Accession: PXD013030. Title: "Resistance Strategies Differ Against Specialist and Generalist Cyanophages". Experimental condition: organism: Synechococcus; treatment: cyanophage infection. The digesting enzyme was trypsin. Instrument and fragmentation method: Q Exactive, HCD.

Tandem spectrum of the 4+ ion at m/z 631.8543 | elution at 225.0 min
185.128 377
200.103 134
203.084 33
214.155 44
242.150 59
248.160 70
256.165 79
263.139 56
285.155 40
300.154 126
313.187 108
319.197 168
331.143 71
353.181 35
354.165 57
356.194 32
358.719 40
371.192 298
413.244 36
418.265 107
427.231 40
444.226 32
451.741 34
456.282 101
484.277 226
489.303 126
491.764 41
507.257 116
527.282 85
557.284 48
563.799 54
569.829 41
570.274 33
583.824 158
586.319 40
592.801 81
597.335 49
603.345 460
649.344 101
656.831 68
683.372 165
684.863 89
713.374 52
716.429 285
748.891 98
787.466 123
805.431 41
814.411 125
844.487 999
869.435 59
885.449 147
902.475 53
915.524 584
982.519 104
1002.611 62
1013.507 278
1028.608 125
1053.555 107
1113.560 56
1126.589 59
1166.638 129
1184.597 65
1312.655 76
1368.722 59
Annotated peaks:
844.487  y9
915.524  y10
603.345  y6
185.128  b2
371.192  b4
716.429  y7
484.277  b5
319.197  y3
683.372  int PSKEQL
583.824  b11++
200.103  int AQ
1166.638  b11
300.154  int IAD
489.303  y5
1028.608  y11
787.466  y8
313.187  int PSK
418.265  y4
1053.555  b10
456.282  a5
649.344  b12++
748.891  b14++
684.863  b13++
527.282  b10++
256.165  b3
331.143  int MAQ
248.160  y2
1368.722  b13
1126.589  y22-NH3++
242.150  int QL
214.155  int QL-CO
805.431  b15++
569.829  y12-H2O++
358.719  y7++
586.319  y6-NH3
285.155  int NAV
353.181  b4-H2O
203.084  int MA
444.226  int QLMA
356.194  int GAIN
Plausible peptides:
1. AIADLPSKEQLMAQIAGAINAVATK [0.90]
Chemical formula: C110H190N30O35S
Monoisotopic mass: 2523.3731 Da
Share of listed intensity explained: 77%
Backbone bonds with an ion: 18 of 24
Neutral mass: 2523.388 Da
Residues whose order the peaks leave open: A1-I2, P6-Q10, T24-K25